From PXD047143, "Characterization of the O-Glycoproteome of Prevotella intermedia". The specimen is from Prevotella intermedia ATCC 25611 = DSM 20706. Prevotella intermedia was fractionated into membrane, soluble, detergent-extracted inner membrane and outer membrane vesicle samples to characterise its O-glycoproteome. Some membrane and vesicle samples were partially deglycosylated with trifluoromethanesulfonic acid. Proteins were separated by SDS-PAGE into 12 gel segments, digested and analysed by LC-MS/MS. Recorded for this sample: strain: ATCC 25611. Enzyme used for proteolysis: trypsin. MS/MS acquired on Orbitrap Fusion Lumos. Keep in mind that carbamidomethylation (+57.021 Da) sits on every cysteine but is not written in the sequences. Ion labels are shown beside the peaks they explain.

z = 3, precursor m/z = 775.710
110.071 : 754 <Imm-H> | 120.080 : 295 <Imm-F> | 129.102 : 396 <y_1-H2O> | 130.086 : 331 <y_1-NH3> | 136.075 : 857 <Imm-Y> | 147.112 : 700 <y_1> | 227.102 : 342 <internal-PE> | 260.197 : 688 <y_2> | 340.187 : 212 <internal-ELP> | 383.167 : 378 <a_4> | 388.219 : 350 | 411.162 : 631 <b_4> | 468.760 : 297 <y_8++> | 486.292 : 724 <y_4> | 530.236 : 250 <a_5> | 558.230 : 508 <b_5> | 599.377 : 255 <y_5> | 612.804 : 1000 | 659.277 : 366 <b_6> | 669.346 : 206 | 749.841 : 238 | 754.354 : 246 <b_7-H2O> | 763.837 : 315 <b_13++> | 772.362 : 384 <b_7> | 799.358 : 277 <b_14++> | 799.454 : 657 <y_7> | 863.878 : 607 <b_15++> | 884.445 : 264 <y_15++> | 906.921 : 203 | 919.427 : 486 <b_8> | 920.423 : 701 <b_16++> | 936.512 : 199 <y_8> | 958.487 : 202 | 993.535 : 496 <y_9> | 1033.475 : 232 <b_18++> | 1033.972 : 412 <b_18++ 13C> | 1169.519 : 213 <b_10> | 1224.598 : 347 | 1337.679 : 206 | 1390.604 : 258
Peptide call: SADHFTLFYSYGHAELPEIK [secure, 99%]
Modifications: none
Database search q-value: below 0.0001
Protein: SbsA Ig-like domain-containing protein (CUB97_05105, A0A2M8M8Z7)
Position in protein: 290-309
Measured neutral mass: 2324.108 Da
Order not fixed by the main ion series: S1-H4, Y9-S10, P17-E18